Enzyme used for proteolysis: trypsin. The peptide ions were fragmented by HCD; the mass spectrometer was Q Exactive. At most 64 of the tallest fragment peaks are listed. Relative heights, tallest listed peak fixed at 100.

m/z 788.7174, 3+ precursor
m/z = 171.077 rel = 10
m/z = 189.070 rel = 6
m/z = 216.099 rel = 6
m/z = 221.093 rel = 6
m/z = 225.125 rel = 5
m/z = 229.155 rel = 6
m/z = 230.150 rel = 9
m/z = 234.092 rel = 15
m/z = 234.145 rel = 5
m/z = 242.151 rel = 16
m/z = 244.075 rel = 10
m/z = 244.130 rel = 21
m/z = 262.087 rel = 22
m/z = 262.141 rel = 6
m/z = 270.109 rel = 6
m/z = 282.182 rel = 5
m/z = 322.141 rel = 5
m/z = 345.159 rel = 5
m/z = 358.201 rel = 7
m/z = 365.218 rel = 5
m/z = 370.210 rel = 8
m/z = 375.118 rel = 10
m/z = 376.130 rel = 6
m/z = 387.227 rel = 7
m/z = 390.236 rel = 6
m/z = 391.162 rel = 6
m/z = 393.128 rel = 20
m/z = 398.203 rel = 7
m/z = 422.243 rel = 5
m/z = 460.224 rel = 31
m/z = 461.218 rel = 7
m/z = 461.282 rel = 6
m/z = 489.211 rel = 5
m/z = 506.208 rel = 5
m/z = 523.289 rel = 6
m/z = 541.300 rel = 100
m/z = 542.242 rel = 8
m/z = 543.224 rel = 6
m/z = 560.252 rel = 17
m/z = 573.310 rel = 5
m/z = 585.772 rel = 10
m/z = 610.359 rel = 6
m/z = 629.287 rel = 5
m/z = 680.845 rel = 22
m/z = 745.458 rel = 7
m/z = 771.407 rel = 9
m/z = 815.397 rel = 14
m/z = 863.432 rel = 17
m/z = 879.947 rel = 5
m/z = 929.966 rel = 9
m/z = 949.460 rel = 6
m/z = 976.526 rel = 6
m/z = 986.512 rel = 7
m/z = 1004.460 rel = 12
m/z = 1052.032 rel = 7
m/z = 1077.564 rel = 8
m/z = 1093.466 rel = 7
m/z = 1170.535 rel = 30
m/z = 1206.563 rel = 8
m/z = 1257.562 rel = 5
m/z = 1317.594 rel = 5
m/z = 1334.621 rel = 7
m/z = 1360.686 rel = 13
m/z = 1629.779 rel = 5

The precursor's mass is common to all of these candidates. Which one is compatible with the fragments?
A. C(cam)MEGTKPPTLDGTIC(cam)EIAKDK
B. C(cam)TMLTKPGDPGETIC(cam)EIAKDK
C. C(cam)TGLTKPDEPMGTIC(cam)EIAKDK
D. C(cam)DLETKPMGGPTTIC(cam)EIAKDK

Answer B: C(cam)TMLTKPGDPGETIC(cam)EIAKDK.

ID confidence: 99%
Assignments: a(2) (234.092), b(2)-18 (244.075), y(2)-18 (244.130), b(2) (262.087), y(2) (262.141), internal PGD (270.109), b(3)-18 (375.118), y(3) (390.236), b(3) (393.128), internal KPGD (398.203), b(4) (506.208), y(12)^2 (680.845), y(15)^2 (815.397), y(7) (863.432), y(17)^2 (929.966), y(8) (976.526), y(18)^2 (986.512), b(9) (1004.460), y(19)^2 (1052.032), y(9) (1077.564), y(12) (1360.686), y(15) (1629.779)